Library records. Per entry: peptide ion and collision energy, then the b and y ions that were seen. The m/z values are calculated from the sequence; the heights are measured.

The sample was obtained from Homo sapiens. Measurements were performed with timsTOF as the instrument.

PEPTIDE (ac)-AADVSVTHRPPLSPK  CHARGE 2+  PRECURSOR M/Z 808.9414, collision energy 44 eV
	300.119	96 b3
	331.198	100 y3
	399.187	34 b4
	486.219	28 b5
	541.334	54 y5
	638.387	57 y6
	686.336	33 b7
	794.488	28 y7
	931.547	42 y8
	979.496	32 b9
	1032.595	37 y9
	1218.695	13 y11

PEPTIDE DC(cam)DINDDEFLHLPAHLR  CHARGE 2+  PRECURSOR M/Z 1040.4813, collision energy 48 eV
	391.092	100 b3
	593.352	66 y5
	706.436	22 y6
	843.495	34 y7
	1347.717	42 y11

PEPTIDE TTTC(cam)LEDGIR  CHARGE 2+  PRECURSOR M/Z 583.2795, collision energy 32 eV
	203.103	100 b2
	345.224	61 y3
	460.251	68 y4
	589.294	34 y5
	702.378	54 y6
	862.409	73 y7
	963.456	8 y8

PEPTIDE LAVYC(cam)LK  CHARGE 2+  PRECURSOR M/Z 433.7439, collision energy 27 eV
	185.128	100 b2
	420.228	61 y3
	583.291	89 y4
	682.359	47 y5
	753.396	69 y6

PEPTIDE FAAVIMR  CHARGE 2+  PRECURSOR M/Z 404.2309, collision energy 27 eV
	219.113	26 b2
	290.150	32 b3
	306.159	28 y2
	419.243	37 y3
	518.312	100 y4
	589.349	34 y5
	660.386	65 y6

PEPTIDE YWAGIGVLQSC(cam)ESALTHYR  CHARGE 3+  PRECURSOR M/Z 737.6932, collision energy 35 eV
	338.182	48 y2
	350.150	66 b2
	380.709	87 y6²⁺
	421.187	49 b3
	475.241	19 y3
	478.208	52 b4
	576.289	42 y4
	591.293	57 b5
	612.277	88 y10²⁺
	676.307	79 y11²⁺
	689.373	35 y5
	732.849	96 y12²⁺
	760.410	8 y6
	782.383	68 y13²⁺
	810.894	67 y14²⁺
	847.442	39 y7
	867.436	100 y15²⁺
	895.946	62 y16²⁺
	931.465	60 y17²⁺
	1024.505	58 y18²⁺
	1136.515	57 y9
	1223.547	48 y10
	1351.606	35 y11
	1464.690	44 y12

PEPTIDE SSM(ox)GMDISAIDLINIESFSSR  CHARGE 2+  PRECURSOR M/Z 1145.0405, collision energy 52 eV
	349.183	100 y3
	379.128	47 b4
	496.251	24 y4
	510.169	41 b5
	583.283	44 y5
	625.196	50 b6
	712.326	32 y6
	738.280	23 b7
	825.312	34 b8
	825.410	41 y7
	939.453	15 y8
	1009.433	30 b10
	1052.537	27 y9
	1124.460	40 b11
	1165.621	37 y10
	1237.544	88 b12
	1280.648	40 y11
	1393.732	43 y12
	1464.769	6 y13
	1551.801	60 y14
	1577.755	6 b15

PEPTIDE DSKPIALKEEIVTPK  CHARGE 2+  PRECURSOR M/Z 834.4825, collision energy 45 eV
	331.161	88 b3
	345.213	89 y3
	428.214	53 b4
	444.282	37 y4
	612.335	43 b6
	686.408	27 y6
	725.419	100 b7
	815.451	50 y7
	853.514	35 b8
	943.546	79 y8
	982.557	57 b9
	1056.630	56 y9
	1127.667	37 y10
	1224.683	44 b11
	1323.752	22 b12
	1337.804	9 y12

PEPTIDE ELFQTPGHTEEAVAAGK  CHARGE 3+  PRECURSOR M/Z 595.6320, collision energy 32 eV
	243.134	48 b2
	275.171	32 y3
	346.208	35 y4
	445.277	38 y5
	516.314	34 y6
	535.267	48 y11²⁺
	583.794	78 y12²⁺
	634.318	71 y13²⁺
	698.347	100 y14²⁺
	720.344	13 b13²⁺
	771.881	63 y15²⁺
	773.383	31 b7
	774.399	38 y8
	875.447	16 y9
	910.442	5 b8
	1069.527	29 y11
	1166.580	28 y12

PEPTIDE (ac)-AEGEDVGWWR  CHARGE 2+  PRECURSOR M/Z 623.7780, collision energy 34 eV
	300.119	15 b3
	361.198	34 y2
	429.162	5 b4
	547.278	27 y3
	604.299	100 y4
	700.278	17 b7
	703.367	33 y5
	818.394	42 y6
	947.437	12 y7
	1004.458	29 y8
	1133.501	36 y9

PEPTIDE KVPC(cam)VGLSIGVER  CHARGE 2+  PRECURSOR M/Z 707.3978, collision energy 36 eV
	460.251	56 y4
	573.336	100 y5
	584.323	17 b5
	641.344	41 b6
	660.367	51 y6
	754.428	6 b7
	773.452	41 y7
	830.473	39 y8
	929.541	55 y9
	1089.572	33 y10
	1186.625	65 y11

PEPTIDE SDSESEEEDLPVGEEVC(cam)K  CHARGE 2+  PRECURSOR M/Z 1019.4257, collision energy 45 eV
	406.212	51 y3
	506.173	82 b5
	635.216	48 b6
	664.297	71 y5
	721.319	79 y6
	764.258	32 b7
	820.387	99 y7
	893.301	88 b8
	917.440	60 y8
	1008.328	62 b9
	1030.524	45 y9
	1121.412	49 b10
	1145.551	100 y10